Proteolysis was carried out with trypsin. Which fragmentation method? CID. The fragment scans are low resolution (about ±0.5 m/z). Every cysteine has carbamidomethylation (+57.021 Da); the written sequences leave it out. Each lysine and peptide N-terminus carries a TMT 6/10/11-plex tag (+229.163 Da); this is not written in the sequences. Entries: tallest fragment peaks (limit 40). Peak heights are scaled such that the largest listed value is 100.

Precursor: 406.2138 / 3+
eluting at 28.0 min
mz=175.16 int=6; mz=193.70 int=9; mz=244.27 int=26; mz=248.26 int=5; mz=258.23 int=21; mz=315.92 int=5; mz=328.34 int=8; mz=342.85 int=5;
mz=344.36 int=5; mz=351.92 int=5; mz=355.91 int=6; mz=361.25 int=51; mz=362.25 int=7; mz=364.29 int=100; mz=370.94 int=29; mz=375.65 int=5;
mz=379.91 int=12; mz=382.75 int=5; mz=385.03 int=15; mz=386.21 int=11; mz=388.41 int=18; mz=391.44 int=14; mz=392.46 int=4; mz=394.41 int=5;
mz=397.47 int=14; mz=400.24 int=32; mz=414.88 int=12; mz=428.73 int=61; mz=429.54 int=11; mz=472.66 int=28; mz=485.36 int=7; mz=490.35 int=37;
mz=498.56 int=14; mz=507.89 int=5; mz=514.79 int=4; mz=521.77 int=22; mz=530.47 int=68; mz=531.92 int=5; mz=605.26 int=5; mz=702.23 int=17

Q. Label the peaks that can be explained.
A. y1 at 175.16, y2 at 361.25, y3 at 490.35, y4 at 605.26, y5 at 702.23, y5++ at 351.92, b1++ at 193.70, b2++ at 258.23, b4++ at 364.29, b5++ at 428.73, b6++ at 521.77, p-H2O+++ at 400.24, y2 13C at 362.25

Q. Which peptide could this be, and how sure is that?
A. REPDEWR
Certainty: secure, 99%

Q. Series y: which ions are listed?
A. y1, y2, y3, y4 and y5.

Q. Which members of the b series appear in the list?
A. b1, b2, b4, b5 and b6.

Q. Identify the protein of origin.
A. Vesicle transport protein USE1 (Use1, Q9CQ56), residues 36 to 42.

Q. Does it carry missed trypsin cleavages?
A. Count: 1. Location: after R1.